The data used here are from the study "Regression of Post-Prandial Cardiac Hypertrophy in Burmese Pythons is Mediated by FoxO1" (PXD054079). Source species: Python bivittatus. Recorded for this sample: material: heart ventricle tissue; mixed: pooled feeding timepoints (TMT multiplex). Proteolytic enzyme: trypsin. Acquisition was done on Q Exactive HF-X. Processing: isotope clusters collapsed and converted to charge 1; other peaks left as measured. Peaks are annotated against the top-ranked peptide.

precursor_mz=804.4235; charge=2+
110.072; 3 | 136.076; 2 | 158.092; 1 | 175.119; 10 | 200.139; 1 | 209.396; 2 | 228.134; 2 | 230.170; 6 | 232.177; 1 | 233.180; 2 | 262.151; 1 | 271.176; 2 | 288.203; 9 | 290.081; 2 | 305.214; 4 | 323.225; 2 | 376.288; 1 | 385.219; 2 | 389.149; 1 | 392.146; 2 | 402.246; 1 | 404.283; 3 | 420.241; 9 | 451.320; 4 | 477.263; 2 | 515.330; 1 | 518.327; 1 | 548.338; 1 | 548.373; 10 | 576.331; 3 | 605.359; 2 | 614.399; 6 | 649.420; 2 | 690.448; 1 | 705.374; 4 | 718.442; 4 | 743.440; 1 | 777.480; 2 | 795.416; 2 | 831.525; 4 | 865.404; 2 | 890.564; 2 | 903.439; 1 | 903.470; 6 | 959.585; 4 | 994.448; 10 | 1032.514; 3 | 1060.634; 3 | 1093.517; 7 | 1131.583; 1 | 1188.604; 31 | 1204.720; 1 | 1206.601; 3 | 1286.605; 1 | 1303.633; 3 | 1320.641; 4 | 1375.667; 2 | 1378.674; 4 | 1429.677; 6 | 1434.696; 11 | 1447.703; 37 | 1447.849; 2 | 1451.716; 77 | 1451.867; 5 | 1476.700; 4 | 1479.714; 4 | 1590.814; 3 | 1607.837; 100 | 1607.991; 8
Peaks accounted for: y1-NH3+ (158.09), y1+ (175.12), y2-NH3+ (271.18), y2+ (288.20), tag ion (305.21), y3-NH3+ (385.22), internal VEC[Carbamidomethyl] (389.15), y3+ (402.25), b1+ (420.24), b2+ (477.26), y4+ (515.33), a3+ (548.34), b3+ (576.33), y5+ (614.40), b4+ (705.37), y6+ (743.44), parent-H2O++ (795.42), b5+ (865.40), y7+ (903.47), b6+ (994.45), y8+ (1032.51), b7+ (1093.52), y9+ (1131.58), y10+ (1188.60), b8+ (1206.60), b9+ (1320.64), parent+ (1607.84)
Candidate sequences: {"[TMTpro]-DGVEC[Carbamidomethyl]EVINLR": "99%"}
Formula: C61[13C]7H115N17[15N]2O23S
Monoisotopic mass: 1606.8309 Da
Mass error: +0.9 ppm
Share of listed intensity explained: 49%
Backbone bonds with an ion: 10 of 10
Protein's organism: Python bivittatus
Order taken from the database: none